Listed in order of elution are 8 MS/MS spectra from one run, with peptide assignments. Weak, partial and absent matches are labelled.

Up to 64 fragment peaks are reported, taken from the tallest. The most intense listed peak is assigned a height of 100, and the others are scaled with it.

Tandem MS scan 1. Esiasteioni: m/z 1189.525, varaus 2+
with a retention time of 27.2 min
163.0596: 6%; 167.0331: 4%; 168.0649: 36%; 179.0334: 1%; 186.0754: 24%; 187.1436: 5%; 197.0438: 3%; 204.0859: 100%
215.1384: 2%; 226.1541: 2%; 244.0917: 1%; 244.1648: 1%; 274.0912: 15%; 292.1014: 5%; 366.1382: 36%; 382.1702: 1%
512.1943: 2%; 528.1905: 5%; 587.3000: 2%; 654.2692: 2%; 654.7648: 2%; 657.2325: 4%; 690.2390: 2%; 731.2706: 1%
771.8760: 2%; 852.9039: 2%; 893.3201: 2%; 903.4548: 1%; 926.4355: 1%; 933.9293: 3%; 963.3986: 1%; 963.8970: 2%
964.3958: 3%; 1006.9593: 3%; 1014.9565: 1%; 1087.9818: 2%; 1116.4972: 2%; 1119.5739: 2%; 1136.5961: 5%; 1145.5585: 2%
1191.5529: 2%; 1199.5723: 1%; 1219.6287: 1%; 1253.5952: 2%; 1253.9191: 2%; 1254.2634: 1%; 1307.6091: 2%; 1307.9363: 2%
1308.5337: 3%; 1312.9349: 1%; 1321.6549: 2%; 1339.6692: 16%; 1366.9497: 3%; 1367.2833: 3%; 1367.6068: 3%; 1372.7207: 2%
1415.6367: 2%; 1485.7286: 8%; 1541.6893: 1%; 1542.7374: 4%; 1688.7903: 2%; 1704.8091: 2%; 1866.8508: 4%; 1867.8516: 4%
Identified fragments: 244.0917 b2 +EN | 903.4548 b8 | 382.1702 b4-H2O | 168.0649 ox HexNAc-2H2O | 186.0754 ox HexNAc-H2O | 204.0859 ox HexNAc | 366.1382 ox HexHexNAc | 512.1943 ox HexHexNAcFuc | 528.1905 ox Hex2HexNAc | 771.8760 Y2 2+ | 852.9039 Y3 2+ | 933.9293 Y4 2+ | 1014.9565 Y5 2+ | 1136.5961 Y0 | 1339.6692 Y1 | 1485.7286 Y1+Fuc | 1542.7374 Y2 | 1688.7903 Y2+Fuc | 1704.8091 Y3 | 1866.8508 Y4 | 1867.8516 Y4 M+1
Match: ENVGIYNLSK with an N-glycan of about 1241 Da, composition not settled
Conf.: 0.90
Precursor neutral mass: 2377.035 Da

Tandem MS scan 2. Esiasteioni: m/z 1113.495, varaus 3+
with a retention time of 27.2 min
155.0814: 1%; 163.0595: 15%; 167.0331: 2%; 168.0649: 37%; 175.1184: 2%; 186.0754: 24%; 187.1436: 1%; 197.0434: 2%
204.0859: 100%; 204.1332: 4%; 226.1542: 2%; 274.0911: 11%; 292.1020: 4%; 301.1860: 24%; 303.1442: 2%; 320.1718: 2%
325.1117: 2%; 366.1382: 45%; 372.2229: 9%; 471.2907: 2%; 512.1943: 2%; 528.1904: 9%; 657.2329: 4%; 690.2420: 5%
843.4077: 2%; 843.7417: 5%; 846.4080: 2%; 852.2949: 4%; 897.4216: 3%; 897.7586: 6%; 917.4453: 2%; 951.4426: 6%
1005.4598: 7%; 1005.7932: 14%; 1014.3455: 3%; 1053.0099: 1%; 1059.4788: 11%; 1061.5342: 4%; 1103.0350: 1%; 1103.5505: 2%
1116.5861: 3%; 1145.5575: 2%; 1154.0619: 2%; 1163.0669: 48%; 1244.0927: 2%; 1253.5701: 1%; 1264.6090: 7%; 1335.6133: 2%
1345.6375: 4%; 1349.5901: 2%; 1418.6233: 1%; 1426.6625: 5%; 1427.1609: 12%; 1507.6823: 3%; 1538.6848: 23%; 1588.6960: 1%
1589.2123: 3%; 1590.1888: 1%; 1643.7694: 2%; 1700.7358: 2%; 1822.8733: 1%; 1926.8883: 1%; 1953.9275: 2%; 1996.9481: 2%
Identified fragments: 204.1332 y2 +GK | 301.1860 y3 +P | 372.2229 y4 +A | 471.2907 y5 +V | 320.1718 b2 +YR | 846.4080 b7 | 917.4453 b8 +A | 303.1442 b2-NH3 | 168.0649 ox HexNAc-2H2O | 186.0754 ox HexNAc-H2O | 204.0859 ox HexNAc | 366.1382 ox HexHexNAc | 528.1904 ox Hex2HexNAc | 843.4077 Y2 3+ | 897.4216 Y3 3+ | 1005.4598 Y5 3+ | 1061.5342 Y0 2+ | 1163.0669 Y1 2+ | 1264.6090 Y2 2+ | 1345.6375 Y3 2+ | 1426.6625 Y4 2+ | 1507.6823 Y5 2+ | 155.0814 internal PG | 843.7417 Y2 3+ M+1 | 897.7586 Y3 3+ M+1 | 1005.7932 Y5 3+ M+1 | 1427.1609 Y4 2+ M+1
Match: YRPENSVANDTGFTVVAPGK with an N-glycan of about 1216 Da, composition not settled
Conf.: 0.90
Precursor neutral mass: 3337.463 Da

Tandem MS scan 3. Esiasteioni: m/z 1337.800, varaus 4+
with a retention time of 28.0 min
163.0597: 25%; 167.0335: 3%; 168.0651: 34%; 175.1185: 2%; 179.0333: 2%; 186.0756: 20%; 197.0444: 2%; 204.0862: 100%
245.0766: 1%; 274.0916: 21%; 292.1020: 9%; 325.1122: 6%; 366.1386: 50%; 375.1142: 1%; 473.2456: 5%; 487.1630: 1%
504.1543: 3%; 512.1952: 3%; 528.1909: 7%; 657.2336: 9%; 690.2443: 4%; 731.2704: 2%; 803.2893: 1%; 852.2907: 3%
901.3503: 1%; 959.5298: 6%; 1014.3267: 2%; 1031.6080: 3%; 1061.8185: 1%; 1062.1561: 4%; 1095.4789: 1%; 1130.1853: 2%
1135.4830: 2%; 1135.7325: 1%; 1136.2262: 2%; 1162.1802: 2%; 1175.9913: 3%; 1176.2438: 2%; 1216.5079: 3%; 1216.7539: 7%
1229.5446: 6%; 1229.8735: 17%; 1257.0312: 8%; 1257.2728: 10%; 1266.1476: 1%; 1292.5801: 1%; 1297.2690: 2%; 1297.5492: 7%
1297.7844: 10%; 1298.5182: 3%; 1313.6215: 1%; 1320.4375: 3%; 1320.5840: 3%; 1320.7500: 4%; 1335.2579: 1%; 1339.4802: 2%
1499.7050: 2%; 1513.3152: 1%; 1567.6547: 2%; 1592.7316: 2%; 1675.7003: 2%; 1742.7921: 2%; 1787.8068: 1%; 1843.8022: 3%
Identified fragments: none made
Match: not identified
Precursor neutral mass: 5347.171 Da

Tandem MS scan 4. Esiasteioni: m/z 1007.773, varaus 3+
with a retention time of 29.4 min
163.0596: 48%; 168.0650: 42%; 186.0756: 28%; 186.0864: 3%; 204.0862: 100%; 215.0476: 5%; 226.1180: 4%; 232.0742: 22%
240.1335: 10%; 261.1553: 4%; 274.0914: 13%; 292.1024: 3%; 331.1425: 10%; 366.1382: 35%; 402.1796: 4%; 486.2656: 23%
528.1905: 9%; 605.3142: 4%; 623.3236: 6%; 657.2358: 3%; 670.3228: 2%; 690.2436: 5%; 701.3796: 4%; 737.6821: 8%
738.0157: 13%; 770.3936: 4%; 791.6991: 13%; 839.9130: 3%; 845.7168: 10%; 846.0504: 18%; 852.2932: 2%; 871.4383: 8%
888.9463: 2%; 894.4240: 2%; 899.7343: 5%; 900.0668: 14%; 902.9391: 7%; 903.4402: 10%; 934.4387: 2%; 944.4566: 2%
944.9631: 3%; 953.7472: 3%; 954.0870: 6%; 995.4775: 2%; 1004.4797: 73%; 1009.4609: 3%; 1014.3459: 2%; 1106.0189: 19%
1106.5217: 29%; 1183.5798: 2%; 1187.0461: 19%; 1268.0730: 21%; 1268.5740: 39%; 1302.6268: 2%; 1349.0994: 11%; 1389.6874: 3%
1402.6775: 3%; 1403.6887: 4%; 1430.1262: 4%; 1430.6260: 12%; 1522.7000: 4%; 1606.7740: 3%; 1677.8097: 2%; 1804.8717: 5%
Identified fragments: 261.1553 y2 +NK | 486.2656 y4 +PQ | 623.3236 y5 +H | 770.3936 y6 +F | 871.4383 y7 +T | 232.0742 b2 +AC[Carbamidomethyl] | 331.1425 b3 +V | 402.1796 b4 +A | 934.4387 b9 | 168.0650 ox HexNAc-2H2O | 186.0756 ox HexNAc-H2O | 204.0862 ox HexNAc | 366.1382 ox HexHexNAc | 528.1905 ox Hex2HexNAc | 737.6821 Y2 3+ | 791.6991 Y3 3+ | 845.7168 Y4 3+ | 899.7343 Y5 3+ | 902.9391 Y0 2+ | 1004.4797 Y1 2+ | 1106.0189 Y2 2+ | 1187.0461 Y3 2+ | 1268.0730 Y4 2+ | 1349.0994 Y5 2+ | 1804.8717 Y0 | 226.1180 internal PQ | 738.0157 Y2 3+ M+1 | 846.0504 Y4 3+ M+1 | 900.0668 Y5 3+ M+1 | 903.4402 Y0 2+ M+1 | 1106.5217 Y2 2+ M+1 | 1268.5740 Y4 2+ M+1
Match: AC[Carbamidomethyl]VAGFTNITFHPQNK, glycosylated (about 1216 Da of glycan, composition uncertain)
Conf.: 0.90
Precursor neutral mass: 3020.297 Da

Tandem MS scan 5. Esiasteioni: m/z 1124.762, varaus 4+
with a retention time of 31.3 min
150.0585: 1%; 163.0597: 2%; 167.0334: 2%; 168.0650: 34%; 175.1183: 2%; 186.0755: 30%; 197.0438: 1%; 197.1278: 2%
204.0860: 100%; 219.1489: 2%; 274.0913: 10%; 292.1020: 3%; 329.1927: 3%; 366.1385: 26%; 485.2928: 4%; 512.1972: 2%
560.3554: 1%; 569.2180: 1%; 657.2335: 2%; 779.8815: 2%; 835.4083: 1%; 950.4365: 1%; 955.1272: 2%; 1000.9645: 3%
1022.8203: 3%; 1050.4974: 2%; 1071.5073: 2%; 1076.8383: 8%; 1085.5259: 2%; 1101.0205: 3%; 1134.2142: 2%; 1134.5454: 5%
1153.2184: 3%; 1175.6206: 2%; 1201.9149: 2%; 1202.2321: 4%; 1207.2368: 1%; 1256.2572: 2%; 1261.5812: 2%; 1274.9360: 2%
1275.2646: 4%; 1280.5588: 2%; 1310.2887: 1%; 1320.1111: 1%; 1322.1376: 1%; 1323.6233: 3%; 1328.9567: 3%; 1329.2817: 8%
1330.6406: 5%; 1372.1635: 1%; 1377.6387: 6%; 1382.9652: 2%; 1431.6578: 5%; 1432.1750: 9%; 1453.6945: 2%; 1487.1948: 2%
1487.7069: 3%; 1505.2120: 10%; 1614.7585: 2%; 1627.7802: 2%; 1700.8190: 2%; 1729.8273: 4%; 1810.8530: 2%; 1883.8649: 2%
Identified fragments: 175.1183 y1 +R | 329.1927 y3 +PG | 485.2928 y4 +R | 197.1278 b2 +VP | 560.3554 b5 +LLH | 835.4083 b7 +C[Carbamidomethyl]D | 1175.6206 b10 +LIN | 1050.4974 b19-NH3 2+ | 1101.0205 b20-NH3 2+ | 168.0650 ox HexNAc-2H2O | 186.0755 ox HexNAc-H2O | 204.0860 ox HexNAc | 366.1385 ox HexHexNAc | 512.1972 ox HexHexNAcFuc | 1085.5259 Y1 3+ | 1134.2142 Y1+Fuc 3+ | 1153.2184 Y2 3+ | 1207.2368 Y3 3+ | 1627.7802 Y1 2+ | 1700.8190 Y1+Fuc 2+ | 1134.5454 Y1+Fuc 3+ M+1
Match: VPLLHC[Carbamidomethyl]DLINPGAQNISNC[Carbamidomethyl]TYADRPGR, glycosylated (about 1445 Da of glycan, composition uncertain)
Conf.: 0.90
Precursor neutral mass: 4495.019 Da

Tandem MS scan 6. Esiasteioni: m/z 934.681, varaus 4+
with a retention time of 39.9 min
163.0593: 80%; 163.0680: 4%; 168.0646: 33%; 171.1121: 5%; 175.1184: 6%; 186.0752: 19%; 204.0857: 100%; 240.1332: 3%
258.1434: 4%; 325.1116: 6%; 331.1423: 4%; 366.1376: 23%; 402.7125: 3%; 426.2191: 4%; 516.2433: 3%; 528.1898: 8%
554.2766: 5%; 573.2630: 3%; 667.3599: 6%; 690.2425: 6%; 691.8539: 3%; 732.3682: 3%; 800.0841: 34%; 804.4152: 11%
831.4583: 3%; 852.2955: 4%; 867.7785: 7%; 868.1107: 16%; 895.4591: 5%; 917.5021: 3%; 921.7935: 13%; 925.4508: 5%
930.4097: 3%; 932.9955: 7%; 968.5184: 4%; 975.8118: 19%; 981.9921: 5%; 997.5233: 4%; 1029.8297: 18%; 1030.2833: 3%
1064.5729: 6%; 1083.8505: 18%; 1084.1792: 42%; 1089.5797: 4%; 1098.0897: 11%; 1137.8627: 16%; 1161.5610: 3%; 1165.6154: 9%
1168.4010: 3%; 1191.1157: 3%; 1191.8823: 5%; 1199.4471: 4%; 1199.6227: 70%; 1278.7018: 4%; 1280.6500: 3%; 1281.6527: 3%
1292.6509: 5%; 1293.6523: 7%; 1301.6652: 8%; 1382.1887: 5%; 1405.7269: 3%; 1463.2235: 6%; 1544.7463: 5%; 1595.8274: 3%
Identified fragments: 175.1184 y1 +R | 426.2191 y3 +HN | 554.2766 y4 +Q | 667.3599 y5 +L | 804.4152 y6 +H | 402.7125 y6 2+ | 917.5021 y7 +I | 1064.5729 y8 +F | 1165.6154 y9 +T | 1278.7018 y10 +L | 831.4583 y14 2+ | 171.1121 b2 +LG | 258.1434 b3 +S | 240.1332 b3-H2O | 516.2433 b5-H2O | 573.2630 b6-H2O | 168.0646 ox HexNAc-2H2O | 186.0752 ox HexNAc-H2O | 204.0857 ox HexNAc | 366.1376 ox HexHexNAc | 528.1898 ox Hex2HexNAc | 800.0841 Y1 3+ | 867.7785 Y2 3+ | 921.7935 Y3 3+ | 975.8118 Y4 3+ | 1029.8297 Y5 3+ | 1098.0897 Y0 2+ | 1199.6227 Y1 2+ | 1382.1887 Y3 2+ | 1463.2235 Y4 2+ | 868.1107 Y2 3+ M+1
Match: LGSFEGLVN[Glycan:HexNAc2Hex7]LTFIHLQHNR
Conf.: 0.90
Mods: an N-glycan of composition HexNAc2Hex7 on N9
Backbone bonds with an ion: 12 of 18
Precursor neutral mass: 3734.695 Da

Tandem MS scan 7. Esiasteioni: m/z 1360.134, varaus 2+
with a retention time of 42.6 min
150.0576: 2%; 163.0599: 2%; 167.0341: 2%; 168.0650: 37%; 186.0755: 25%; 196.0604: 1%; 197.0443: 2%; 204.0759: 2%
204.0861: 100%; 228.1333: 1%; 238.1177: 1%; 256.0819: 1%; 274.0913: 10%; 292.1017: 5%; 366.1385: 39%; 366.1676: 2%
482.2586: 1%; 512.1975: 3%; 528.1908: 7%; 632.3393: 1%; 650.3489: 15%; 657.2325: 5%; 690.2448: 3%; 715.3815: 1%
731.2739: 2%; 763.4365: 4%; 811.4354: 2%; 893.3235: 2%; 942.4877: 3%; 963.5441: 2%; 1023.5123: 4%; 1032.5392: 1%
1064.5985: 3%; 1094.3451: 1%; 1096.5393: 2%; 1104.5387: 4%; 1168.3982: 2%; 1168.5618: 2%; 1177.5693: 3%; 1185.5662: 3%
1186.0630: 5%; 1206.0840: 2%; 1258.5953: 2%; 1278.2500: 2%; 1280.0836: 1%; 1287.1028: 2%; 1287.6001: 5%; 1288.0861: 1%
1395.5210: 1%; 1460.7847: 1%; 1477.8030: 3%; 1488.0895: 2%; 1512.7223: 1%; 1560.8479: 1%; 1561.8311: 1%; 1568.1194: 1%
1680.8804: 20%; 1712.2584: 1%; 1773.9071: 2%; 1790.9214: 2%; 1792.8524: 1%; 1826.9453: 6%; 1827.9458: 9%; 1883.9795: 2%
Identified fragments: 482.2586 y4 | 650.3489 y6 +PA | 763.4365 y7 +L | 963.5441 y9 +SL | 1064.5985 y10 +T | 228.1333 b2 +LN | 715.3815 b6 | 632.3393 y6-H2O | 811.4354 b7-NH3 | 168.0650 ox HexNAc-2H2O | 186.0755 ox HexNAc-H2O | 204.0861 ox HexNAc | 366.1385 ox HexHexNAc | 512.1975 ox HexHexNAcFuc | 528.1908 ox Hex2HexNAc | 942.4877 Y2 2+ | 1023.5123 Y3 2+ | 1104.5387 Y4 2+ | 1185.5662 Y5 2+ | 1477.8030 Y0 | 1680.8804 Y1 | 1826.9453 Y1+Fuc | 1883.9795 Y2 | 1186.0630 Y5 2+ M+1 | 1827.9458 Y1+Fuc M+1
Match: LNWTSLLPASFTK, glycosylated (about 1241 Da of glycan, composition uncertain)
Conf.: 0.90
Precursor neutral mass: 2718.253 Da

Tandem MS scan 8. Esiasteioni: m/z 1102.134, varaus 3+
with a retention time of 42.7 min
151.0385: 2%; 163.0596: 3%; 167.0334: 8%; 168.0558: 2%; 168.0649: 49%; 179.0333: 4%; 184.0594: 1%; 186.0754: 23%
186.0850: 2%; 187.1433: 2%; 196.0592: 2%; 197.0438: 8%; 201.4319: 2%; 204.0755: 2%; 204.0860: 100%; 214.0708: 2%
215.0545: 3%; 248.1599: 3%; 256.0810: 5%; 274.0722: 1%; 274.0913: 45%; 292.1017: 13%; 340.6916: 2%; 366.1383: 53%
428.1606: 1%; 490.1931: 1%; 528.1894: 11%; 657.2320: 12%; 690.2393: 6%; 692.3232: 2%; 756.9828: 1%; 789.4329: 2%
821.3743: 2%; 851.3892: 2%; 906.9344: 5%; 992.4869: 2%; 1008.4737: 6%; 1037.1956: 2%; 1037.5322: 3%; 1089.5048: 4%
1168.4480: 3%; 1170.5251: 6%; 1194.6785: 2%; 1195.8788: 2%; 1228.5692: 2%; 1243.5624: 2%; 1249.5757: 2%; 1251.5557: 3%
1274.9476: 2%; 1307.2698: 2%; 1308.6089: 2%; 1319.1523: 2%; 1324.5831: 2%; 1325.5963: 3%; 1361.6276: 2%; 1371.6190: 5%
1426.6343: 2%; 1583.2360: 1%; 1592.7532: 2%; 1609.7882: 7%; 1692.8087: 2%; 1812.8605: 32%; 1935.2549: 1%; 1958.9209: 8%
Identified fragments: 248.1599 y2 +TK | 789.4329 y6 | 692.3232 b7 | 821.3743 b8 +E | 490.1931 b5-H2O | 168.0649 ox HexNAc-2H2O | 186.0754 ox HexNAc-H2O | 204.0860 ox HexNAc | 274.0913 ox NeuAc-H2O | 292.1017 ox NeuAc | 366.1383 ox HexHexNAc | 528.1894 ox Hex2HexNAc | 657.2320 ox HexHexNAcNeuAc | 906.9344 Y1 2+ | 1008.4737 Y2 2+ | 1089.5048 Y3 2+ | 1170.5251 Y4 2+ | 1251.5557 Y5 2+ | 1609.7882 Y0 | 1812.8605 Y1 | 1958.9209 Y1+Fuc
Match: DASSFLAEWQN[Glycan:HexNAc3Hex4Fuc1NeuAc1]ITK
Conf.: 0.90
Mods: an N-glycan of composition HexNAc3Hex4Fuc1NeuAc1 on N11
Backbone bonds with an ion: 3 of 13
Precursor neutral mass: 3303.380 Da

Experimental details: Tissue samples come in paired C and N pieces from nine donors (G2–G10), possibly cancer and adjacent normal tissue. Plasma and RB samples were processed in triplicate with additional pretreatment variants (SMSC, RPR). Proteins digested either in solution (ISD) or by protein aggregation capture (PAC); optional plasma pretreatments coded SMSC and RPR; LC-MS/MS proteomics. The digesting enzyme was trypsin. MS2 fragmentation method: HCD.